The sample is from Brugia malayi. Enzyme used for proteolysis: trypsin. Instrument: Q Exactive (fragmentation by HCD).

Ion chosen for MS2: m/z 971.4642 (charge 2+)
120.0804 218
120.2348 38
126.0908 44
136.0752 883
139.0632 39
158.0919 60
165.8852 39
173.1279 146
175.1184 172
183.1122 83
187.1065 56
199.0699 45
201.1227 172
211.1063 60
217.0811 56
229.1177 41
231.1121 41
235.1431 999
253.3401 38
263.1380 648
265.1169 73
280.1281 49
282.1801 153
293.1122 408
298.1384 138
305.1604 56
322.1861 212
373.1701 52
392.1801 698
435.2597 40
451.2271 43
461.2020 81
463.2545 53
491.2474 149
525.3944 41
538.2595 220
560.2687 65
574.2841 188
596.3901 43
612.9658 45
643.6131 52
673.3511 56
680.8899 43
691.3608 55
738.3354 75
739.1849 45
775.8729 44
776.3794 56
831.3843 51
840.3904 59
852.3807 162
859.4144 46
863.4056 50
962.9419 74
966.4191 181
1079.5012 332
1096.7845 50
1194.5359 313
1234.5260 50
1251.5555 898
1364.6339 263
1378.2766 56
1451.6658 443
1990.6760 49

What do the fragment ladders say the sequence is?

Neutral precursor mass: 1940.914 Da, from m/z 971.4642 at charge 2+.

The y ions, taken from the C-terminus, build up from water plus a proton (19.018):
y1 175.1184: +156.1006 = R
y2 322.1861: +147.0677 = F
y3 451.2271: +129.0410 = E
y4 538.2595: +87.0324 = S
y6 738.3354: +200.0759 = a gap that fits A + E (order open)
y7 852.3807: +114.0453 = N
y8 966.4191: +114.0384 = N
y9 1079.5012: +113.0821 = L/I
y10 1194.5359: +115.0347 = D
y11 1251.5555: +57.0196 = G
y12 1364.6339: +113.0784 = L/I
y13 1451.6658: +87.0319 = S
Between the last y ion and the whole peptide (MH+): 490.26 = an unassigned stretch

b ladder from the N-terminus, baseline proton = 1.007:
b2 263.1380: +262.1307 = a gap that fits V + Y (order open)
b3 392.1801: +129.0421 = E
b4 491.2474: +99.0673 = V
b6 691.3608: +200.1134 = a gap that fits L/I + S, or T + V (order open)
b8 863.4056: +172.0448 = a gap that fits D + G (order open)

Result: <gap 262.1307>EVSLGDLNN<gap 200.0759>SEFR, incomplete where a mass is shown. Mass does not tell L from I, so L stands for either.

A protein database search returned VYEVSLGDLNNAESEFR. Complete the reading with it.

VY accounts for the 262.1307 gap (calc. 262.132).
AE accounts for the 200.0759 gap (calc. 200.080).
Total: 1940.912 Da calculated, 1940.914 Da from the precursor.

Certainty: very high
Peak labels: 235.1431 -> a2; 1251.5555 -> y11; 136.0752 -> immonium Y; 392.1801 -> b3; 263.1380 -> b2; 1451.6658 -> y13; 293.1122 -> int(YE); 1079.5012 -> y9; 1194.5359 -> y10; 1364.6339 -> y12; 538.2595 -> y4; 120.0804 -> immonium F; 322.1861 -> y2; 966.4191 -> y8; 201.1227 -> int(SL); 175.1184 -> y1; 852.3807 -> y7; 491.2474 -> b4; 173.1279 -> int(SL-CO); 183.1122 -> int(SL-H2O); 738.3354 -> y6; 962.9419 -> p-NH3²⁺; 265.1169 -> int(YE-CO); 560.2687 -> b5-H2O; 158.0919 -> y1-NH3; 211.1063 -> int(EV-H2O); 840.3904 -> y15²⁺; 217.0811 -> int(ES); 187.1065 -> int(VS); 776.3794 -> y14²⁺ M+1; 305.1604 -> y2-NH3; 673.3511 -> b6-H2O; 691.3608 -> b6; 463.2545 -> a4; 373.1701 -> int(SLGD); 831.3843 -> y15-H2O²⁺; 863.4056 -> b8; 1234.5260 -> y11-NH3; 199.0699 -> int(ES-H2O); 775.8729 -> y14²⁺; 451.2271 -> y3; 229.1177 -> int(EV)